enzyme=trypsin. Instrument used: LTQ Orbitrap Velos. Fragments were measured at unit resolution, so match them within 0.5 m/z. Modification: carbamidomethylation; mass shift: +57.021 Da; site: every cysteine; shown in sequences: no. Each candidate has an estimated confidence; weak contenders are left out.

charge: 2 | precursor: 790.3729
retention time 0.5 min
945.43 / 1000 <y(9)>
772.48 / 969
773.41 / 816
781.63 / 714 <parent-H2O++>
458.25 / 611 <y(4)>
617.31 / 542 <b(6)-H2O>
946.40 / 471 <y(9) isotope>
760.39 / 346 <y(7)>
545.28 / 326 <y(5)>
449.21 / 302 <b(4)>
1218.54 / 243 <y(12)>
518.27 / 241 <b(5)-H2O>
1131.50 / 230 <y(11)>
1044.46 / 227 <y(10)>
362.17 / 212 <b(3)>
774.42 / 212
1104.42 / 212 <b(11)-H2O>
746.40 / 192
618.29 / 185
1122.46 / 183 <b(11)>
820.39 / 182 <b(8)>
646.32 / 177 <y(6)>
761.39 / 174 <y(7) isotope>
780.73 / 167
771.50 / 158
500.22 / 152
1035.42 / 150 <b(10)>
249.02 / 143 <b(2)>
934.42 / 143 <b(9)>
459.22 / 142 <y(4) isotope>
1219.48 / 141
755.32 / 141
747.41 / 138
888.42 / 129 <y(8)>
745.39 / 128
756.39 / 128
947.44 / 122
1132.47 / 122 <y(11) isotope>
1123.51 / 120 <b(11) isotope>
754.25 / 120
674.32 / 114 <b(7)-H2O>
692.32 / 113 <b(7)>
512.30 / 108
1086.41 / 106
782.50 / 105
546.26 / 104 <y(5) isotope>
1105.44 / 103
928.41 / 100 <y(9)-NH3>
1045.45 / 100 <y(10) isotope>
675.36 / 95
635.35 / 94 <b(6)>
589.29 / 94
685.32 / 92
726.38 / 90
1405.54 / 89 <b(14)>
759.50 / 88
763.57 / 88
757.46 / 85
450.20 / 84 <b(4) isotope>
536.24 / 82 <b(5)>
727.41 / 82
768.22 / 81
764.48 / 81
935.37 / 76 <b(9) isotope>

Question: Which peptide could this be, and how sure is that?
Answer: (-17.03)-QHLSSVGQNTSPADR 99%

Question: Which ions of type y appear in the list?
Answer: y4, y5, y6, y7, y8, y9, y10, y11 and y12.

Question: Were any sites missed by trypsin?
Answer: No missed sites.

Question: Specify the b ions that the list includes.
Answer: b2, b3, b4, b5, b6, b7, b8, b9, b10, b11 and b14.

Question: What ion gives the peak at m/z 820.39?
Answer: Ion: b(8). m/z: 820.39. Corresponds to the first 8 residues (QHLSSVGQ), charge 1+.